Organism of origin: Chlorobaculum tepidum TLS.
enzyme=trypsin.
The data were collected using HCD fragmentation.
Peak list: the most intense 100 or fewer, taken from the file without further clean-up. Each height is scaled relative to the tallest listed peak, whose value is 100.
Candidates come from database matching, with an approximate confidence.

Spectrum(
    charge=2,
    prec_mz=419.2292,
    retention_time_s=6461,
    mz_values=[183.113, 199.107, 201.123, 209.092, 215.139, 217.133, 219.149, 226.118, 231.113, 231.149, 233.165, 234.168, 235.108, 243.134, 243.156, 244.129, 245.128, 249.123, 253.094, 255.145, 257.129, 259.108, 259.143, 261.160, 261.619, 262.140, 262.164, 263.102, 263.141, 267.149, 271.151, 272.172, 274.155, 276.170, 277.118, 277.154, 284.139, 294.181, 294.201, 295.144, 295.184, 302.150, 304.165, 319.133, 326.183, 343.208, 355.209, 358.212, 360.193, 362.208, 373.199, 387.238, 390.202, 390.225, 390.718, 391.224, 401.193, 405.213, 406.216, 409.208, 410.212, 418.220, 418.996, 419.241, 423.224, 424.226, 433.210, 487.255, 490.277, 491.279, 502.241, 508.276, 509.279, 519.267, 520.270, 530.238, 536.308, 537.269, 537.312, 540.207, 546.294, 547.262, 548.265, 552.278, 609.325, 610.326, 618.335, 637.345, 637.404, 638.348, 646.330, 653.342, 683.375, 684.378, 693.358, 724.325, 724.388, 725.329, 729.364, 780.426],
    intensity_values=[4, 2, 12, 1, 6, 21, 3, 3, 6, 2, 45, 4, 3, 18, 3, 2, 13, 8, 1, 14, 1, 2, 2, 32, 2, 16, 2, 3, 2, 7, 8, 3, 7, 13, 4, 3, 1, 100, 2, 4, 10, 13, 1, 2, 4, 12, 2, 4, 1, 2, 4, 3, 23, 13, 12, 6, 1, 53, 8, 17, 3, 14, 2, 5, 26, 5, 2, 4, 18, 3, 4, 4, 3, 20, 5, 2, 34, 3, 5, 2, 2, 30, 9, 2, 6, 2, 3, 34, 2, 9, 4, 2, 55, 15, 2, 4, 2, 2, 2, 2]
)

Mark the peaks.
294.181 = y2, 423.224 = y3, 536.308 = y4, 683.375 = y5, 780.426 = y6, 390.718 = y6^2, 302.150 = b3, 276.170 = y2-H2O, 277.154 = y2-NH3, 405.213 = y3-H2O, 284.139 = b3-H2O, 274.155 = a3, 358.212 = internal PFI, 390.202 = internal FIE, 487.255 = internal PFIE, 537.269 = internal FIEF, 295.184 = y2 M+1, 406.216 = y3-H2O M+1, 424.226 = y3 M+1, 537.312 = y4 M+1, 684.378 = y5 M+1

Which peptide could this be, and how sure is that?
1. GPFIEFK, probability 99%